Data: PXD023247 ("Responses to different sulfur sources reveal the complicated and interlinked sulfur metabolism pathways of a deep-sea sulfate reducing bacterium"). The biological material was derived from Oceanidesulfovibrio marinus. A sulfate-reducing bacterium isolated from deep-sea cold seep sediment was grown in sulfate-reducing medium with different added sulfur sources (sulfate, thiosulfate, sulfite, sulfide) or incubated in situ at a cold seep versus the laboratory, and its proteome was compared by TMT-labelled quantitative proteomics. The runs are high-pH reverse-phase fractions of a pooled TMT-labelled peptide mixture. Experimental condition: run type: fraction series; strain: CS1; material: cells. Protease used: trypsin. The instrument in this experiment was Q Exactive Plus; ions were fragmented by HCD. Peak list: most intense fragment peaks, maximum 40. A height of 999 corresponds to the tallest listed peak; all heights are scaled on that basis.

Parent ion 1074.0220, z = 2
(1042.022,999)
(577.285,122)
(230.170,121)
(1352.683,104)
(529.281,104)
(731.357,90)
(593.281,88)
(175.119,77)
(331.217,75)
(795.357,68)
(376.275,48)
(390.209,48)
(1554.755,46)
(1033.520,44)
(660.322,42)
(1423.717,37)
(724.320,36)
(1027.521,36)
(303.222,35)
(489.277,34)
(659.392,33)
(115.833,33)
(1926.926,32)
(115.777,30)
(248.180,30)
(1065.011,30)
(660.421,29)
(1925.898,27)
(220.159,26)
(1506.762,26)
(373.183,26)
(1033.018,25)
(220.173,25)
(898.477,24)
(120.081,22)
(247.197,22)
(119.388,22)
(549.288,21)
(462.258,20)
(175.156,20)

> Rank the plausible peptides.
(tmt)-TMDM(ox)APVEEFYVVSQR [0.85] / (tmt)-TM(ox)DMAPVEEFYVVSQR [0.10]
Positional isomers that this scan does not fully resolve.

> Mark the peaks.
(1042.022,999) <precursor-CH4SO^2>
(577.285,122) <b3>
(230.170,121) <whole tag>
(1352.683,104) <y11>
(529.281,104) <?>
(731.357,90) <b5-CH4SO>
(593.281,88) <?>
(175.119,77) <y1>
(331.217,75) <b1>
(795.357,68) <b5>
(376.275,48) <?>
(390.209,48) <y3>
(1554.755,46) <?>
(1033.520,44) <?>
(660.322,42) <b4-CH4SO>
(1423.717,37) <y12>
(724.320,36) <b4>
(1027.521,36) <y8>
(303.222,35) <a1>
(489.277,34) <y4>
(659.392,33) <?>
(115.833,33) <?>
(1926.926,32) <?>
(115.777,30) <?>
(248.180,30) <?>
(1065.011,30) <precursor-H2O^2>
(660.421,29) <?>
(1925.898,27) <?>
(220.159,26) <?>
(1506.762,26) <y13-CH4SO>
(373.183,26) <y3-NH3>
(1033.018,25) <?>
(220.173,25) <?>
(898.477,24) <y7>
(120.081,22) <immonium F>
(247.197,22) <?>
(119.388,22) <?>
(549.288,21) <a3>
(462.258,20) <b2>
(175.156,20) <?>

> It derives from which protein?
DUF4198 domain-containing protein (DQK91_18590, A0A6P1ZCS2), residues 53 to 68.

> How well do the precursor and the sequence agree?
Expected m/z 1074.0212; deviation +0.8 ppm.

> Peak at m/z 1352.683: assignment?
The peak at m/z 1352.683 is assigned to y11, which represents the last 11 residues (PVEEFYVVSQR), charge 1+.

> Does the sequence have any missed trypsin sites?
Missed sites: 0.